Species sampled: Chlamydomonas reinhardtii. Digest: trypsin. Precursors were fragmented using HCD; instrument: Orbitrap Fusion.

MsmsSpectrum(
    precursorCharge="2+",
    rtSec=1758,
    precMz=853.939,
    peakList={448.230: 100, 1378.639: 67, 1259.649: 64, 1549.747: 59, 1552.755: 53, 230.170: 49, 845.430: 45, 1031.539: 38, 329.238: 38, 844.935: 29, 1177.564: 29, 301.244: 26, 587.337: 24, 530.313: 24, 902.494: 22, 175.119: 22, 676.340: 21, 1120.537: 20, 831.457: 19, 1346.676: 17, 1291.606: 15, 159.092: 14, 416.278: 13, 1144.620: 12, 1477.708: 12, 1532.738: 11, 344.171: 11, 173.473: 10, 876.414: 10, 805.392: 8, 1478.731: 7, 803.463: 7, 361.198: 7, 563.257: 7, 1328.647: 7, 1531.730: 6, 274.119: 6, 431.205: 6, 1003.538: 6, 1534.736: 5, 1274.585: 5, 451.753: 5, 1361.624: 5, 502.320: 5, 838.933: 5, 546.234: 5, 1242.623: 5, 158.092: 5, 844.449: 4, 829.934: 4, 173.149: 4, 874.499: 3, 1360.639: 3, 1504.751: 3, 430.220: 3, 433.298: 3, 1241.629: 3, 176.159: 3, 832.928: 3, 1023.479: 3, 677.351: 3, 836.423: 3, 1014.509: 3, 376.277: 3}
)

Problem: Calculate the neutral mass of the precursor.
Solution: It is 1705.863 Da, since (m/z − 1.00728) × 2 gives that value.

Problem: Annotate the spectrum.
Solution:
- 175.12: y1
- 361.20: y2
- 448.23: y3
- 563.26: y4
- 676.34: y5
- 876.41: y7
- 1120.54: y9
- 1177.56: y10
- 1291.61: y11
- 1378.64: y12
- 329.24: b1
- 530.31: b3
- 587.34: b4
- 831.46: b6
- 902.49: b7
- 1031.54: b8
- 1144.62: b9
- 1259.65: b10
- 1346.68: b11
- 158.09: y1-NH3
- 344.17: y2-NH3
- 430.22: y3-H2O
- 431.21: y3-NH3
- 546.23: y4-NH3
- 1274.59: y11-NH3
- 1360.64: y12-H2O
- 1361.62: y12-NH3
- 1014.51: b8-NH3
- 1241.63: b10-H2O
- 1242.62: b10-NH3
- 301.24: a1
- 502.32: a3
- 803.46: a6
- 874.50: a7
- 1003.54: a8
- 844.94: prec-H2O(2+)
- 845.43: prec-NH3(2+)
- 274.12: SW internal
- 159.09: imm. W
- 230.17: tag ion

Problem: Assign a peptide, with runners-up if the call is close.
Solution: (tmt)-VSNGPFAEIDSWR (prob. 99%)

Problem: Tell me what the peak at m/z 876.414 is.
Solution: The annotation at m/z 876.414 is y7, which stands for the last 7 residues (AEIDSWR), charge 1+.

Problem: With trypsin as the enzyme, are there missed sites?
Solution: Zero missed sites.

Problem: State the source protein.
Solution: Uncharacterized protein (CHLRE_10g463370v5, A0A2K3DC16), residues 184 to 196.

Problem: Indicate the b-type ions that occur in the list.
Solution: b1, b3, b4, b6, b7, b8, b9, b10 and b11.